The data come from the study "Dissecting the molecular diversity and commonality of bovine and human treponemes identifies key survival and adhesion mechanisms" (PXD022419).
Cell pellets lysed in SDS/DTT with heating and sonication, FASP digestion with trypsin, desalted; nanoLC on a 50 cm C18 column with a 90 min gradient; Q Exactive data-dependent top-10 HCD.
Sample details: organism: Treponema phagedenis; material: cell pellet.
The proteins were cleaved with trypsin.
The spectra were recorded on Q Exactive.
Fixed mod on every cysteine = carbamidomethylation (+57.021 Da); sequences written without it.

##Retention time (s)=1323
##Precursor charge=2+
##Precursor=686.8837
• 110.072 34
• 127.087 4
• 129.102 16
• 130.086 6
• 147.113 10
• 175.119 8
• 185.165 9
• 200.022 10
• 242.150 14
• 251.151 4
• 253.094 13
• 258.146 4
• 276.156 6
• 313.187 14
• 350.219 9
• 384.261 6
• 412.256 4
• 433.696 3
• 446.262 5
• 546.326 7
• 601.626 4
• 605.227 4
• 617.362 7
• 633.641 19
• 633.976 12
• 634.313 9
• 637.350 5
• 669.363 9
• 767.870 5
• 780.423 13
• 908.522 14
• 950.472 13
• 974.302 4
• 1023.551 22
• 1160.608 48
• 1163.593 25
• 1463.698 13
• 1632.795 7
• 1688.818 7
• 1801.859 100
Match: VLHDKYAGTQIK, likely, 65% / VIHDKYAGTQIK, unlikely, 30%
Precursor neutral mass: 1371.753 Da
Annotation (top candidate):
mz,ion
1160.608,y(10)
110.072,immonium H
1023.551,y(9)
129.102,y(1)-H2O
908.522,y(8)
780.423,y(7)
147.113,y(1)
185.165,a(2)
350.219,b(3)
546.326,y(5)
617.362,y(6)
130.086,y(1)-NH3
637.350,y(11) 2+